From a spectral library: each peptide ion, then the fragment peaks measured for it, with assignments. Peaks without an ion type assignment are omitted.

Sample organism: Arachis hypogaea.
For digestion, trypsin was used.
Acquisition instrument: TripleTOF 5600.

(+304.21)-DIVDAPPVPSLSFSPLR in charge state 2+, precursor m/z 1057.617
175.116 | 8.1 y(1)
385.254 | 5.7 y(3)
420.236 | 100.0 b(1)
533.325 | 26.6 b(2)
604.396 | 8.4 a(3)
632.381 | 12.7 b(3)
747.434 | 84.8 b(4)
818.465 | 55.7 b(5)
986.548 | 6.3 y(9)-NH3
1003.569 | 22.1 y(9)
1111.643 | 7.3 b(8)
1199.666 | 9.1 y(11)
1296.718 | 31.4 y(12)
1482.818 | 15.1 y(14)
Probability: 99%

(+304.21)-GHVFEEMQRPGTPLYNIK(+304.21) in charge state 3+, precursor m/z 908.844
362.230 | 99.7 b(1)
451.311 | 52.4 y(1)
471.299 | 81.7 a(2)
488.250 | 15.4 int(PLYN)
499.290 | 100.0 b(2)
564.405 | 12.9 y(2)
570.360 | 16.6 a(3)
598.362 | 47.2 b(3)
709.868 | 15.1 b(9)++
745.420 | 15.7 b(4)
874.462 | 15.3 b(5)
1003.535 | 24.7 b(6)
1051.663 | 12.1 y(6)
1081.062 | 21.7 b(16)++
1306.791 | 11.1 y(9)
Probability: 99%